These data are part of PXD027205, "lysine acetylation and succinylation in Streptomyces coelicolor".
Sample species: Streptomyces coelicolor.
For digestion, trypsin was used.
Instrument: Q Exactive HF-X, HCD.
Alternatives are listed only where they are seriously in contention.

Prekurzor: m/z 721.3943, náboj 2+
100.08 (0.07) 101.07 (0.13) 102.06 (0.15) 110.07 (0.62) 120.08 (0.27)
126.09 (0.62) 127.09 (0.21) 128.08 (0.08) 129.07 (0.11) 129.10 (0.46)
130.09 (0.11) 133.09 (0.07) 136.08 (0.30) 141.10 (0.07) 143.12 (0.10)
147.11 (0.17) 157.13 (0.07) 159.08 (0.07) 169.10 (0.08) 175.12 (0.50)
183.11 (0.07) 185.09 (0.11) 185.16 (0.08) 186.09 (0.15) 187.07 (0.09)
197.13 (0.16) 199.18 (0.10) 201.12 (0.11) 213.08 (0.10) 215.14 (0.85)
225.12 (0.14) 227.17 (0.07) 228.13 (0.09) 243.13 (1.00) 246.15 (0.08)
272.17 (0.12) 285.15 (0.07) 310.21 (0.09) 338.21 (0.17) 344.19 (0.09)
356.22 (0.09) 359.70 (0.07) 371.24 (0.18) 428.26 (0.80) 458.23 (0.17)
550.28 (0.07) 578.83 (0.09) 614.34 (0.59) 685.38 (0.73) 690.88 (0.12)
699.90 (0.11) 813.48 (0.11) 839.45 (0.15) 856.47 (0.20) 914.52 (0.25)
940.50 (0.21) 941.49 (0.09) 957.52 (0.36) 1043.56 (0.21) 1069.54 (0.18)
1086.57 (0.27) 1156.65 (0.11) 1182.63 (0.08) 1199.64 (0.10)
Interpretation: ELLETK[Carbamyl]AWGPVR (confidence 0.90)
Theoretical neutral mass: 1440.7725 Da
Mass error: +1.1 ppm
Share of listed intensity explained: 53%
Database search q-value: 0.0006
Protein's organism: Streptomyces coelicolor
Measured neutral mass: 1440.774 Da
Fragment annotation:
- y1, 175.12
- y3, 371.24
- y4, 428.26
- y5, 614.34
- y6, 685.38
- y7, 856.47
- y8, 957.52
- y9, 1086.57
- y10, 1199.64
- b2, 243.13
- b3, 356.22
- y7-17, 839.45
- y8-17, 940.50
- y9-17, 1069.54
- y10-17, 1182.63
- b2-18, 225.12
- b3-18, 338.21
- a1, 102.06
- a2, 215.14
- internal PV, 197.13
- internal LL-28, 199.18
- internal LL, 227.17